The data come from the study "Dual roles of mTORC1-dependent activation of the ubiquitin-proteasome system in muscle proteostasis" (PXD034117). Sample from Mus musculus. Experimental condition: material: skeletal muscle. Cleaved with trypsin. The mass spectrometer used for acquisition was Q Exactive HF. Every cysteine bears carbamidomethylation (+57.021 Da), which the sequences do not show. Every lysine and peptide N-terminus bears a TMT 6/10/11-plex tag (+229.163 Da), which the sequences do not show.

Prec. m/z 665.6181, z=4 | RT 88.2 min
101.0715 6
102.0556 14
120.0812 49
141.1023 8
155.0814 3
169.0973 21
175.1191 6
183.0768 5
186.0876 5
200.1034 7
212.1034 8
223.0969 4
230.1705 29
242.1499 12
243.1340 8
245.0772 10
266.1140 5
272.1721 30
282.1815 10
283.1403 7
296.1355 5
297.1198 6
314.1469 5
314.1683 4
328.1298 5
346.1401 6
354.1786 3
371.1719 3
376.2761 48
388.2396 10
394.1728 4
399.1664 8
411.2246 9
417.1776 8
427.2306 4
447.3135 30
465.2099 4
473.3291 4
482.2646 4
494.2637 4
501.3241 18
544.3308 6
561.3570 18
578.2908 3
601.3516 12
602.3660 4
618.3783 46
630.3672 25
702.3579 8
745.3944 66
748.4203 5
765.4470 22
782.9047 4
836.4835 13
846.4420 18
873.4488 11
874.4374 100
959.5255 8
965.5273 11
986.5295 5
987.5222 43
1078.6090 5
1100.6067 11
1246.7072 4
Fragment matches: y1 +K (376.2761) | y2 +A (447.3135) | y3 +N (561.3570) | y4 +G (618.3783) | y5 +F (765.4470) | y6 +A (836.4835) | y7 +E (965.5273) | y8 +L (1078.6090) | y10 +PA (1246.7072) | b2 +GT (388.2396) | b3 +L (501.3241) | b4 +E (630.3672) | b5 +D (745.3944) | b6 +Q[+0.9840] (874.4374) | b7 +I (987.5222) | b8 +I (1100.6067) | y3-NH3 (544.3308) | y4-NH3 (601.3516) | y5-NH3 (748.4203) | a3 (473.3291) | a6 (846.4420) | a7 (959.5255) | internal PA-CO (141.1023) | internal PA (169.0973) | internal AN (186.0876) | internal QA (200.1034) | internal NP (212.1034) | internal IQ (242.1499) | internal LE (243.1340) | internal ED (245.0772) | internal PAL (282.1815) | internal ANP (283.1403) | internal QAN (314.1469) | internal ANPA (354.1786) | internal PALE (411.2246) | internal IQAN (427.2306) | internal PALEA (482.2646) | Imm-Q (101.0715) | Imm-E (102.0556) | Imm-F (120.0812) | tag ion (230.1705)
Interpretation: GTLEDQ[+0.9840]IIQANPALEAFGNAK - very strong, 99%
Calculated mass: 2658.4270 Da | Mass error: +6.1 ppm | Cleavages seen: 16 of 20 | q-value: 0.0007 | Stretches of unproven order: G1-T2, Q9-N11, P12-A13